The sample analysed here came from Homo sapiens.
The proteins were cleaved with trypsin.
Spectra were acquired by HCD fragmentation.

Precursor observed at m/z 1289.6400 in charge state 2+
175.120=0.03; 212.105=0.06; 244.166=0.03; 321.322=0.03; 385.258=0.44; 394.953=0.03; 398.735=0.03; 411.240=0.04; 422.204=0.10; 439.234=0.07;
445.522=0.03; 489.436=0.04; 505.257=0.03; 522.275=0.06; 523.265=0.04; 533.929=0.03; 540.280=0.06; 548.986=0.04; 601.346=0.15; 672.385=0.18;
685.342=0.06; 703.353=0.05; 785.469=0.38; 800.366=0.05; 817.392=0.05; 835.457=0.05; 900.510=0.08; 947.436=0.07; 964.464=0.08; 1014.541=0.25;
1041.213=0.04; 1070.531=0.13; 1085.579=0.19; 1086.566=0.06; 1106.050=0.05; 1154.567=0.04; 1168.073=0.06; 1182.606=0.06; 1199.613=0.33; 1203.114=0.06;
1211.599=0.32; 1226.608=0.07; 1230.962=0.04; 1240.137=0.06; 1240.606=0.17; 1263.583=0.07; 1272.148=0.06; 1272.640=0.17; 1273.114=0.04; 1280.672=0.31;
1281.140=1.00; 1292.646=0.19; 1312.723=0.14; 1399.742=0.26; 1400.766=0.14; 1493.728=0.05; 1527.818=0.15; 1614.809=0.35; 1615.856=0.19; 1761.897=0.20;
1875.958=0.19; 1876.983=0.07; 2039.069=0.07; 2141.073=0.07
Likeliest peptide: VGPNATYNFSQSLNANDLANSRPK (prob. 99%)
Formula: C110H172N34O38
Monoisotopic mass: 2577.2572 Da
Explained intensity: 62%
Cleavages seen: 18 of 23
Taxon: Homo sapiens
Measured neutral mass: 2577.265 Da
Fragment assignments:
175.120=0.03 = none; 212.105=0.06 = internal PN; 244.166=0.03 = y2; 321.322=0.03 = none; 385.258=0.44 = none; 394.953=0.03 = none; 398.735=0.03 = none; 411.240=0.04 = a5; 422.204=0.10 = b5-NH3; 439.234=0.07 = b5;
445.522=0.03 = none; 489.436=0.04 = none; 505.257=0.03 = none; 522.275=0.06 = b6-H2O; 523.265=0.04 = none; 533.929=0.03 = none; 540.280=0.06 = b6; 548.986=0.04 = none; 601.346=0.15 = y5; 672.385=0.18 = y6;
685.342=0.06 = b7-H2O; 703.353=0.05 = b7; 785.469=0.38 = y7; 800.366=0.05 = b8-NH3; 817.392=0.05 = b8; 835.457=0.05 = none; 900.510=0.08 = y8; 947.436=0.07 = b9-NH3; 964.464=0.08 = b9; 1014.541=0.25 = y9;
1041.213=0.04 = none; 1070.531=0.13 = y19 2+; 1085.579=0.19 = y10; 1086.566=0.06 = none; 1106.050=0.05 = y20 2+; 1154.567=0.04 = y21-NH3 2+; 1168.073=0.06 = b22 2+; 1182.606=0.06 = y11-NH3; 1199.613=0.33 = y11; 1203.114=0.06 = none;
1211.599=0.32 = y22 2+; 1226.608=0.07 = none; 1230.962=0.04 = none; 1240.137=0.06 = none; 1240.606=0.17 = none; 1263.583=0.07 = none; 1272.148=0.06 = none; 1272.640=0.17 = none; 1273.114=0.04 = none; 1280.672=0.31 = none;
1281.140=1.00 = precursor-NH3 2+; 1292.646=0.19 = none; 1312.723=0.14 = y12; 1399.742=0.26 = y13; 1400.766=0.14 = none; 1493.728=0.05 = b14; 1527.818=0.15 = y14; 1614.809=0.35 = none; 1615.856=0.19 = none; 1761.897=0.20 = y16;
1875.958=0.19 = y17; 1876.983=0.07 = none; 2039.069=0.07 = none; 2141.073=0.07 = none